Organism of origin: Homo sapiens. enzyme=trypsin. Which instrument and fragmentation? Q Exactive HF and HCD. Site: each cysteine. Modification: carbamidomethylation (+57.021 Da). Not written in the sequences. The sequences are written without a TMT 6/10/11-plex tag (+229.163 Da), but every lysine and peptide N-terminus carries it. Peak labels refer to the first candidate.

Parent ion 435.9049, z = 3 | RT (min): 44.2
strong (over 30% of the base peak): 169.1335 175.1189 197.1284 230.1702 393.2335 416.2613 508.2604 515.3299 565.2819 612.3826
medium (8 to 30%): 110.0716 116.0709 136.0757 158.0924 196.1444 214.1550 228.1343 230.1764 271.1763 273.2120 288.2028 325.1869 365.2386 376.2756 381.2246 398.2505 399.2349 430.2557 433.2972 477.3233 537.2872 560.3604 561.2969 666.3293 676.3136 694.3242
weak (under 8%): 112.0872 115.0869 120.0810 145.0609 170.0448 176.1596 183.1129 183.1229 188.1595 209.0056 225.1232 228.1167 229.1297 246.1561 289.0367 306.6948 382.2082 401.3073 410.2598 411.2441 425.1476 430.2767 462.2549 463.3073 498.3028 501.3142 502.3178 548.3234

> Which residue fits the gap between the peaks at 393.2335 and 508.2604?
The gap equals 115.0269 and corresponds to asparagine (N) with deamidation, which has a residue mass of 115.0269.

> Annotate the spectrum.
{"175.1189": "y1 +R", "288.2028": "y2 +I", "416.2613": "y3 +Q", "515.3299": "y4 +V", "612.3826": "y5 +P", "306.6948": "y5 2+", "393.2335": "b1 +Y", "508.2604": "b2 +N[+0.9840]", "565.2819": "b3 +G", "694.3242": "b4 +E", "158.0924": "y1-NH3", "271.1763": "y2-NH3", "398.2505": "y3-H2O", "399.2349": "y3-NH3", "498.3028": "y4-NH3", "676.3136": "b4-H2O", "365.2386": "a1", "537.2872": "a3", "666.3293": "a4", "169.1335": "int. PV-CO", "197.1284": "int. PV", "228.1343": "int. VQ", "325.1869": "int. PVQ", "112.0872": "Imm-R-NH3", "136.0757": "Imm-Y", "230.1702": "intact tag"}

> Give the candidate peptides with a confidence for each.
* YN[+0.9840]GEPVQIR - confident, 99%

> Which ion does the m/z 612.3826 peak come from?
m/z 612.3826 is y5: the last 5 residues (PVQIR), charge 1+.

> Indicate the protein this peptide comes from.
Villin-1 (VIL1, P09327), residues 470 to 478.